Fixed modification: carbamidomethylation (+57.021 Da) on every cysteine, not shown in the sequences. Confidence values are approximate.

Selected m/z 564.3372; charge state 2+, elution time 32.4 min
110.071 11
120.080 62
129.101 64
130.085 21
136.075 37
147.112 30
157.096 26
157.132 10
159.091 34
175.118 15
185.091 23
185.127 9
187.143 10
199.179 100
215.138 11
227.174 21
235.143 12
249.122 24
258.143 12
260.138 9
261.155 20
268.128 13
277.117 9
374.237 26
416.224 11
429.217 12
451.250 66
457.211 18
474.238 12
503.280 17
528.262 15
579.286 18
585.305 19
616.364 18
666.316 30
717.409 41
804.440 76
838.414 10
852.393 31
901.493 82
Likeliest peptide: LIPSTLELGGK
Conf.: high
Modified residues: none | Theoretical neutral mass: 1126.6598 Da | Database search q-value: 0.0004 | Neutral mass: 1126.660 Da
Explained peaks:
147.112 → y1
261.155 → y3
374.237 → y4
503.280 → y5
616.364 → y6
717.409 → y7
804.440 → y8
901.493 → y9
451.250 → y9^2
227.174 → b2
129.101 → y1-H2O
130.085 → y1-NH3
199.179 → a2
157.096 → internal PS-CO
185.091 → internal PS
187.143 → internal TL-CO
215.138 → internal TL
528.262 → internal PSTLE

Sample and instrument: The sample: organism: human gut metagenome; material: feces (ex vivo cultured gut microbiota). Proteins were digested with trypsin. Fragmentation was carried out by HCD, with Orbitrap Exploris 480 as the instrument.